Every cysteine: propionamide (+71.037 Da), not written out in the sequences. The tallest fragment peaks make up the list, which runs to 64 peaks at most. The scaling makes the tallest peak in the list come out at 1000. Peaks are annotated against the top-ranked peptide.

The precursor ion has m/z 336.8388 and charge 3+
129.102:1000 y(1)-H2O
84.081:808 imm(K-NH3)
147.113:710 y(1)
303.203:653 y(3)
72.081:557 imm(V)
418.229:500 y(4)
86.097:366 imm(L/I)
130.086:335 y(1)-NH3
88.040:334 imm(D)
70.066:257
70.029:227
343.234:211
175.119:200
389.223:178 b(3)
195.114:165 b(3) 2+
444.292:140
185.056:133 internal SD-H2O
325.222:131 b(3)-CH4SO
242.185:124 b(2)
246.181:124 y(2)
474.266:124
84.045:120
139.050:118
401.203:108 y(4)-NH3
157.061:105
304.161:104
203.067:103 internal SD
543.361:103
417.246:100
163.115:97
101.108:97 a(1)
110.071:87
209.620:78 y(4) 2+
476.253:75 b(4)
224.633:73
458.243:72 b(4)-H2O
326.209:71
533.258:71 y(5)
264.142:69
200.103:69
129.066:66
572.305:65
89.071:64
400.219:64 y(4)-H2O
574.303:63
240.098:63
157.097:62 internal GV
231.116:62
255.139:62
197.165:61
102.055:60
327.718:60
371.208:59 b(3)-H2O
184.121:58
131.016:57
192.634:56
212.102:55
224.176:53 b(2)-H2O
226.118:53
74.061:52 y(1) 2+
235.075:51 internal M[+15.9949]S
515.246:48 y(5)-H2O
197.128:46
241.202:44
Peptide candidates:
1. KLM[+15.9949]SDN[+0.9840]GVK	99%
PTMs: oxidation on M3 and deamidation on N6
Elemental formula: C41H73N11O16S
Monoisotopic mass: 1007.4957 Da
Intensity explained: 69%
Order not fixed by the main ion series: K1-L2

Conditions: Material from Bos taurus was analysed. Sample details: strain: German Holstein; material: kidney cortex and medulla; medium: total mixed ration, 15% crude protein. The sample was digested using trypsin. Acquisition was done on Q Exactive HF.